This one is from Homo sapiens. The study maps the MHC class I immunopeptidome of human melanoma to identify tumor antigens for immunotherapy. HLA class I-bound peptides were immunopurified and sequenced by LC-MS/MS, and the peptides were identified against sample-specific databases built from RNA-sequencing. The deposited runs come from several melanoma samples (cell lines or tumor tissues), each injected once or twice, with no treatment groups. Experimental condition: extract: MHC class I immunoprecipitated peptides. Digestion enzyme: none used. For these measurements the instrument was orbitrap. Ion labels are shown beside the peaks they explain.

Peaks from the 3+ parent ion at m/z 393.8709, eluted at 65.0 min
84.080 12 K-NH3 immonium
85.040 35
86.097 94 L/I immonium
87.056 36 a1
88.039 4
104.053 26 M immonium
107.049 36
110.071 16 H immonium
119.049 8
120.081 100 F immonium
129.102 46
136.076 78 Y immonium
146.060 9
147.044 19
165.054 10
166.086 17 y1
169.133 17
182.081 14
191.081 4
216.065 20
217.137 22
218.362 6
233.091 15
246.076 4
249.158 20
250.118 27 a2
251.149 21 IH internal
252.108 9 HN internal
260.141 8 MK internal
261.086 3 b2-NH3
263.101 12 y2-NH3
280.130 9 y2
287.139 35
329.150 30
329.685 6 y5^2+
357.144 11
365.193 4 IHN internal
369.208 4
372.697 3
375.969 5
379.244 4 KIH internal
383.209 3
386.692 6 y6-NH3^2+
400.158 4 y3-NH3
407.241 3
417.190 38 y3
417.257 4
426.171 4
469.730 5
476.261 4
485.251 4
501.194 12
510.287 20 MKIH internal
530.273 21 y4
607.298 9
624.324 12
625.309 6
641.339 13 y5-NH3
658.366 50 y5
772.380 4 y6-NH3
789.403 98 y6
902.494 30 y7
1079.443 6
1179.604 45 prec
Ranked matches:
- NYIMKIHNF, 0.99
Modified residues: none | Molecular formula: C55H82N14O13S | Error: +0.2 ppm | Protein's organism: Homo sapiens | Order not fixed by the main ion series: N1-Y2